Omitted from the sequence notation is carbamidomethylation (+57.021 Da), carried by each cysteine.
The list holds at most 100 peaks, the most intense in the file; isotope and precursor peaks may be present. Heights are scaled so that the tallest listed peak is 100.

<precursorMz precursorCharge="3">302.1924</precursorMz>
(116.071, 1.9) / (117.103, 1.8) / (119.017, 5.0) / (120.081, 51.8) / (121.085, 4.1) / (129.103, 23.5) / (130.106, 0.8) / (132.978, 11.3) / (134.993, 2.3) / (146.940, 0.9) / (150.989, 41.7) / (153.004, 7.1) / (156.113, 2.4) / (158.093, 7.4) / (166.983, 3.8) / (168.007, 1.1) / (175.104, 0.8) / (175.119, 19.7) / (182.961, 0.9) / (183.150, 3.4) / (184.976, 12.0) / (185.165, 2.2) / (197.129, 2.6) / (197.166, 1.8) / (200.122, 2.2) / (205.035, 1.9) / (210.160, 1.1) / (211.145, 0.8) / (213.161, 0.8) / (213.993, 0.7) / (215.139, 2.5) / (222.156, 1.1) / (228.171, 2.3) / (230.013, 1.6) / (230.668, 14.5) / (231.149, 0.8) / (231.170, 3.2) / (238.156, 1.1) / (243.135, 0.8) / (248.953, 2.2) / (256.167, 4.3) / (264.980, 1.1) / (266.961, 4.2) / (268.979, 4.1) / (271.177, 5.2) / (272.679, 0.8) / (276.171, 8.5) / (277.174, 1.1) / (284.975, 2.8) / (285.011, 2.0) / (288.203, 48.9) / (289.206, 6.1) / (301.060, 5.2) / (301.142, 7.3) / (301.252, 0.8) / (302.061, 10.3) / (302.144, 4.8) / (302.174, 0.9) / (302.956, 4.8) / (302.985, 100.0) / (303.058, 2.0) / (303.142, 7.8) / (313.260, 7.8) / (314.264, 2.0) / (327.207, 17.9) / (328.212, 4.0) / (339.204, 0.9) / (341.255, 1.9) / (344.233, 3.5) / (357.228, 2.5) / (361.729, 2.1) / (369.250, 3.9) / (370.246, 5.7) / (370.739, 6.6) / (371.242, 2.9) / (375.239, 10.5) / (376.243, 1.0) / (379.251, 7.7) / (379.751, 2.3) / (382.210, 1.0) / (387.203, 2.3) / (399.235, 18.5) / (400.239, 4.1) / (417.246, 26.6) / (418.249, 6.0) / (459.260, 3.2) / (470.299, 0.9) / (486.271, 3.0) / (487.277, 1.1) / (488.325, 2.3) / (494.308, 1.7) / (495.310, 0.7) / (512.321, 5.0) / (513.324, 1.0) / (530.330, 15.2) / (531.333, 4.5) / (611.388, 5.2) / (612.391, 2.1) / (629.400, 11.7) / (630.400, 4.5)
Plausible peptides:
1) FKVLELR, high, 99%
Mods: none; Formula: C43H73N11O10; Precursor error: +1.3 ppm; Protein match: Protein cereblon (CRBN, Q96SW2); Protein positions: 165-171; Organism: Homo sapiens; Residues the ladder does not order: none
Explained peaks:
immonium F 120.081
immonium F+i 121.085
y1-NH3 158.093
y1 175.119
int(VL-CO) 185.165
y3-H2O^2 200.122
int(VL) 213.161
int(LE-CO) 215.139
int(KV) 228.171
int(LE) 243.135
y2-NH3 271.177
b2 276.171
b2+i 277.174
y2 288.203
y2+i 289.206
int(KVL) 341.255
b3-H2O 357.228
y6-H2O^2 370.246
y6-NH3^2 370.739
y6-NH3^2+i 371.242
b3 375.239
b3+i 376.243
y6^2 379.251
y6^2+i 379.751
y3-H2O 399.235
y3-H2O+i 400.239
y3 417.246
y3+i 418.249
int(KVLE) 470.299
b4 488.325
y4-H2O 512.321
y4-H2O+i 513.324
y4 530.330
y4+i 531.333
y5-H2O 611.388
y5-H2O+i 612.391
y5 629.400
y5+i 630.400

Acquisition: The sample was prepared from Homo sapiens. Protein cleavage by trypsin. Acquired with HCD fragmentation.